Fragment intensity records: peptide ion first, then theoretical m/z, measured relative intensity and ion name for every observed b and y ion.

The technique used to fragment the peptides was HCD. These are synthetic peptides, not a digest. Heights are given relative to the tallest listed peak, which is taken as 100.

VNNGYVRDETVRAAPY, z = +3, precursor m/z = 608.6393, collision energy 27
<pre>
m/z: 182.0812 height: 5 annotation: y1
m/z: 214.1186 height: 21 annotation: b2
m/z: 279.1339 height: 26 annotation: y2
m/z: 328.1616 height: 3 annotation: b3
m/z: 350.1711 height: 1 annotation: y3
m/z: 385.1830 height: 1 annotation: b4
m/z: 577.3093 height: 2 annotation: y5
m/z: 589.3016 height: 9 annotation: y10^2+
m/z: 638.8359 height: 17 annotation: y11^2+
m/z: 676.3777 height: 2 annotation: y6
m/z: 702.3549 height: 1 annotation: b12^2+
m/z: 720.3675 height: 14 annotation: y12^2+
m/z: 737.8735 height: 1 annotation: b13^2+
m/z: 748.8782 height: 40 annotation: y13^2+
m/z: 773.3920 height: 15 annotation: b14^2+
m/z: 777.4254 height: 5 annotation: y7
m/z: 805.8997 height: 100 annotation: y14^2+
m/z: 862.9212 height: 71 annotation: y15^2+
m/z: 906.4680 height: 2 annotation: y8
m/z: 1021.4949 height: 1 annotation: y9
</pre>

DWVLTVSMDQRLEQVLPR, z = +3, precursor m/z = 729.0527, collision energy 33
<pre>
m/z: 175.1190 height: 3 annotation: y1
m/z: 272.1717 height: 6 annotation: y2
m/z: 302.1135 height: 70 annotation: b2
m/z: 385.2558 height: 3 annotation: y3
m/z: 401.1819 height: 25 annotation: b3
m/z: 484.3242 height: 1 annotation: y4
m/z: 505.8089 height: 1 annotation: y8^2+
m/z: 514.2660 height: 2 annotation: b4
m/z: 569.8382 height: 38 annotation: y9^2+
m/z: 612.3828 height: 5 annotation: y5
m/z: 615.3137 height: 2 annotation: b5
m/z: 627.3517 height: 4 annotation: y10^2+
m/z: 692.8719 height: 7 annotation: y11^2+
m/z: 736.3879 height: 36 annotation: y12^2+
m/z: 741.4254 height: 2 annotation: y6
m/z: 785.9221 height: 34 annotation: y13^2+
m/z: 836.4460 height: 77 annotation: y14^2+
m/z: 854.5094 height: 2 annotation: y7
m/z: 892.9880 height: 100 annotation: y15^2+
m/z: 942.5222 height: 56 annotation: y16^2+
</pre>

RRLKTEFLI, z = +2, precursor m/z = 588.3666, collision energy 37
<pre>
m/z: 132.1019 height: 24 annotation: y1
m/z: 245.1860 height: 23 annotation: y2
m/z: 392.7430 height: 100 annotation: b6^2+
m/z: 466.2773 height: 88 annotation: b7^2+
m/z: 522.8193 height: 70 annotation: b8^2+
</pre>

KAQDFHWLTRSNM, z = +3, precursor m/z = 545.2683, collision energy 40
<pre>
m/z: 110.0708 height: 100 annotation: H immonium
m/z: 150.0583 height: 10 annotation: y1
m/z: 200.1394 height: 6 annotation: b2
m/z: 264.1013 height: 2 annotation: y2
m/z: 328.1979 height: 4 annotation: b3
m/z: 364.1797 height: 3 annotation: b6^2+
m/z: 443.2249 height: 10 annotation: b4
m/z: 507.2344 height: 6 annotation: y4
m/z: 513.7614 height: 2 annotation: b8^2+
m/z: 522.7558 height: 12 annotation: y8^2+
m/z: 596.2900 height: 2 annotation: y9^2+
m/z: 608.2820 height: 36 annotation: y5
m/z: 721.3661 height: 67 annotation: y6
m/z: 727.3522 height: 16 annotation: b6
m/z: 753.3513 height: 5 annotation: y12^2+
m/z: 907.4454 height: 69 annotation: y7
m/z: 1044.5044 height: 10 annotation: y8
m/z: 1191.5728 height: 4 annotation: y9
m/z: 1306.5997 height: 2 annotation: y10
</pre>

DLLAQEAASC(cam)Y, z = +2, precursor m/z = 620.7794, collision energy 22
<pre>
m/z: 182.0812 height: 100 annotation: y1
m/z: 229.1183 height: 36 annotation: b2
m/z: 342.1118 height: 30 annotation: y2
m/z: 342.2024 height: 49 annotation: b3
m/z: 413.2395 height: 21 annotation: b4
m/z: 429.1439 height: 29 annotation: y3
m/z: 500.1810 height: 9 annotation: y4
m/z: 541.2980 height: 7 annotation: b5
m/z: 571.2181 height: 10 annotation: y5
m/z: 670.3406 height: 11 annotation: b6
m/z: 700.2607 height: 11 annotation: y6
m/z: 741.3777 height: 17 annotation: b7
m/z: 812.4149 height: 31 annotation: b8
m/z: 899.3564 height: 9 annotation: y8
</pre>

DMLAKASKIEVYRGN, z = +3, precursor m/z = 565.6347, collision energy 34
<pre>
m/z: 133.0608 height: 5 annotation: y1
m/z: 190.0822 height: 2 annotation: y2
m/z: 247.0747 height: 100 annotation: b2
m/z: 255.1270 height: 1 annotation: y4^2+
m/z: 304.6612 height: 2 annotation: y5^2+
m/z: 346.1833 height: 7 annotation: y3
m/z: 360.1588 height: 37 annotation: b3
m/z: 369.1825 height: 1 annotation: y6^2+
m/z: 423.2311 height: 1 annotation: b8^2+
m/z: 425.7245 height: 4 annotation: y7^2+
m/z: 431.1959 height: 11 annotation: b4
m/z: 479.7731 height: 9 annotation: b9^2+
m/z: 489.7720 height: 6 annotation: y8^2+
m/z: 509.2467 height: 34 annotation: y4
m/z: 533.2880 height: 7 annotation: y9^2+
m/z: 544.2944 height: 5 annotation: b10^2+
m/z: 559.2908 height: 2 annotation: b5
m/z: 568.8066 height: 20 annotation: y10^2+
m/z: 593.8287 height: 1 annotation: b11^2+
m/z: 608.3151 height: 46 annotation: y5
m/z: 630.3279 height: 8 annotation: b6
m/z: 632.8541 height: 37 annotation: y11^2+
m/z: 668.3726 height: 54 annotation: y12^2+
m/z: 717.3600 height: 6 annotation: b7
m/z: 724.9146 height: 35 annotation: y13^2+
m/z: 737.3577 height: 63 annotation: y6
m/z: 781.9216 height: 1 annotation: b14^2+
m/z: 790.4349 height: 1 annotation: y14^2+
m/z: 845.4550 height: 7 annotation: b8
m/z: 850.4418 height: 21 annotation: y7
m/z: 958.5390 height: 1 annotation: b9
m/z: 978.5367 height: 4 annotation: y8
m/z: 1065.5687 height: 6 annotation: y9
m/z: 1136.6058 height: 4 annotation: y10
</pre>

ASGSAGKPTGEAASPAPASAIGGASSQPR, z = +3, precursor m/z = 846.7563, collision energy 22
<pre>
m/z: 159.0764 height: 1 annotation: b2
m/z: 175.1190 height: 1 annotation: y1
m/z: 216.0979 height: 1 annotation: b3
m/z: 272.1717 height: 27 annotation: y2
m/z: 303.1299 height: 3 annotation: b4
m/z: 374.1670 height: 4 annotation: b5
m/z: 380.1908 height: 1 annotation: y8^2+
m/z: 400.2303 height: 8 annotation: y3
m/z: 431.1885 height: 2 annotation: b6
m/z: 436.7329 height: 5 annotation: y9^2+
m/z: 472.2276 height: 2 annotation: b11^2+
m/z: 487.2623 height: 10 annotation: y4
m/z: 507.7462 height: 10 annotation: b12^2+
m/z: 515.7675 height: 2 annotation: y11^2+
m/z: 543.2647 height: 14 annotation: b13^2+
m/z: 559.2834 height: 8 annotation: b7
m/z: 574.2944 height: 18 annotation: y5
m/z: 586.7808 height: 23 annotation: b14^2+
m/z: 599.8124 height: 100 annotation: y13^2+
m/z: 635.3071 height: 9 annotation: b15^2+
m/z: 645.3315 height: 8 annotation: y6
m/z: 656.3362 height: 1 annotation: b8
m/z: 670.8257 height: 28 annotation: b16^2+
m/z: 683.8573 height: 63 annotation: y15^2+
m/z: 702.3529 height: 30 annotation: y7
m/z: 719.3521 height: 4 annotation: b17^2+
m/z: 727.3734 height: 16 annotation: y16^2+
m/z: 754.8706 height: 10 annotation: b18^2+
m/z: 757.3839 height: 1 annotation: b9
m/z: 759.3744 height: 77 annotation: y8
m/z: 762.8919 height: 2 annotation: y17^2+
m/z: 798.3867 height: 9 annotation: b19^2+
m/z: 814.4053 height: 1 annotation: b10
m/z: 833.9052 height: 18 annotation: b20^2+
m/z: 862.9318 height: 1 annotation: y19^2+
m/z: 872.4584 height: 26 annotation: y9
m/z: 890.4472 height: 15 annotation: b21^2+
m/z: 891.4424 height: 5 annotation: y20^2+
m/z: 918.9579 height: 6 annotation: b22^2+
m/z: 943.4955 height: 10 annotation: y10
m/z: 947.4687 height: 3 annotation: b23^2+
m/z: 982.9872 height: 4 annotation: b24^2+
m/z: 990.4927 height: 2 annotation: y22^2+
m/z: 1014.4850 height: 4 annotation: b12
m/z: 1026.5033 height: 2 annotation: b25^2+
m/z: 1030.5276 height: 8 annotation: y11
m/z: 1070.0193 height: 1 annotation: b26^2+
m/z: 1083.0509 height: 1 annotation: y24^2+
m/z: 1085.5222 height: 10 annotation: b13
m/z: 1101.5647 height: 3 annotation: y12
m/z: 1118.5695 height: 1 annotation: y25^2+
m/z: 1134.0486 height: 3 annotation: b27^2+
m/z: 1172.5542 height: 24 annotation: b14
m/z: 1182.5750 height: 1 annotation: b28^2+
m/z: 1198.6174 height: 29 annotation: y13
m/z: 1269.6545 height: 3 annotation: y14
m/z: 1340.6440 height: 21 annotation: b16
m/z: 1366.7074 height: 11 annotation: y15
m/z: 1453.7394 height: 1 annotation: y16
m/z: 1508.7340 height: 1 annotation: b18
m/z: 1666.8031 height: 1 annotation: b20
</pre>

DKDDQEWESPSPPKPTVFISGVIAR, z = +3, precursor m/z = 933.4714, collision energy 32
<pre>
m/z: 175.1190 height: 8 annotation: y1
m/z: 244.1292 height: 10 annotation: b2
m/z: 246.1561 height: 3 annotation: y2
m/z: 359.1561 height: 11 annotation: b3
m/z: 359.2401 height: 2 annotation: y3
m/z: 458.3085 height: 1 annotation: y4
m/z: 474.1831 height: 12 annotation: b4
m/z: 515.3300 height: 9 annotation: y5
m/z: 567.2227 height: 3 annotation: b9^2+
m/z: 580.3453 height: 9 annotation: y11^2+
m/z: 602.2416 height: 5 annotation: b5
m/z: 602.3621 height: 19 annotation: y6
m/z: 644.3928 height: 5 annotation: y12^2+
m/z: 659.2651 height: 1 annotation: b11^2+
m/z: 692.9192 height: 5 annotation: y13^2+
m/z: 715.4461 height: 13 annotation: y7
m/z: 731.2842 height: 13 annotation: b6
m/z: 741.4456 height: 100 annotation: y14^2+
m/z: 784.9616 height: 6 annotation: y15^2+
m/z: 833.4880 height: 14 annotation: y16^2+
m/z: 862.5145 height: 30 annotation: y8
m/z: 877.0040 height: 28 annotation: y17^2+
m/z: 917.3635 height: 9 annotation: b7
m/z: 941.5253 height: 14 annotation: y18^2+
m/z: 961.5829 height: 11 annotation: y9
m/z: 968.9498 height: 1 annotation: b17^2+
m/z: 1034.5649 height: 19 annotation: y19^2+
m/z: 1046.4061 height: 12 annotation: b8
m/z: 1062.6306 height: 10 annotation: y10
m/z: 1099.0862 height: 12 annotation: y20^2+
m/z: 1133.4382 height: 12 annotation: b9
m/z: 1159.6833 height: 93 annotation: y11
m/z: 1163.1155 height: 8 annotation: y21^2+
m/z: 1220.6290 height: 7 annotation: y22^2+
m/z: 1230.4910 height: 2 annotation: b10
m/z: 1278.1425 height: 15 annotation: y23^2+
m/z: 1287.7783 height: 6 annotation: y12
m/z: 1317.5229 height: 15 annotation: b11
m/z: 1384.8311 height: 14 annotation: y13
m/z: 1481.8839 height: 7 annotation: y14
m/z: 1568.9159 height: 2 annotation: y15
m/z: 1639.7235 height: 2 annotation: b14
m/z: 1665.9686 height: 2 annotation: y16
</pre>